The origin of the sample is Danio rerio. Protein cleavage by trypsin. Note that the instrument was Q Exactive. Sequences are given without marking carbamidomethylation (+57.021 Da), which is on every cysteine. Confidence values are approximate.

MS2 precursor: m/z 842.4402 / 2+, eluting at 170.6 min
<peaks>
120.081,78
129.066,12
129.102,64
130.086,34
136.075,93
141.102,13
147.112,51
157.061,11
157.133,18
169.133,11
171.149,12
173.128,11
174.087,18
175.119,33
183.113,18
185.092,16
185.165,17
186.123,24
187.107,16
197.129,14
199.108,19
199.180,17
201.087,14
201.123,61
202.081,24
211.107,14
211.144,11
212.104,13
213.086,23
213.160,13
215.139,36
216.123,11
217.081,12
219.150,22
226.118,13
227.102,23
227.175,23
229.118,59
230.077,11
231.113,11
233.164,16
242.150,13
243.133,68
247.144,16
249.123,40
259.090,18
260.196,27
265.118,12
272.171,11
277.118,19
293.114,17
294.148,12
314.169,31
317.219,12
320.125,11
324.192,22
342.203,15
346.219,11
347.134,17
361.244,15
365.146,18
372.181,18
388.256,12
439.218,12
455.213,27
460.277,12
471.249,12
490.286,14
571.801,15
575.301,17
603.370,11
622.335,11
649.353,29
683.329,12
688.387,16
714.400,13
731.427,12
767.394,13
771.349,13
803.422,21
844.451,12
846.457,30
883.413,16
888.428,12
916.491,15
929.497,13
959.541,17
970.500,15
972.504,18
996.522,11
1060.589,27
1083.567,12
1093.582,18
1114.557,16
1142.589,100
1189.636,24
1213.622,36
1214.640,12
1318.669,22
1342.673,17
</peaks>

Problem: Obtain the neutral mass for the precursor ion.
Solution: The m/z less the proton mass (1.00728), all multiplied by 2, is 1682.866 Da.

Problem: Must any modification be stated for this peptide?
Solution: No, none.

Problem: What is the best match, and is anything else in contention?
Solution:
#1 EVLEAPEIDLDAELK | secure

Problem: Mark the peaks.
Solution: 129.102 = y1-H2O, 130.086 = y1-NH3, 147.112 = y1, 201.123 = a2, 211.107 = b2-H2O, 229.118 = b2, 260.196 = y2, 314.169 = int. LEA, 324.192 = b3-H2O, 342.203 = b3, 455.213 = int. PEID, 460.277 = y4, 471.249 = b4, 571.801 = y10^2, 575.301 = y5, 688.387 = y6, 803.422 = y7, 916.491 = y8, 1142.589 = y10, 1213.622 = y11, 1342.673 = y12
Further peaks fit a co-eluting peptide: NSYEETLDQLETLK (2+, m/z 841.91): 202.081 = b2, 361.244 = y3, 365.146 = b3, 490.286 = y4, 603.370 = y5, 731.427 = y6, 846.457 = y7, 959.541 = y8, 1060.589 = y9, 1189.636 = y10, 1318.669 = y11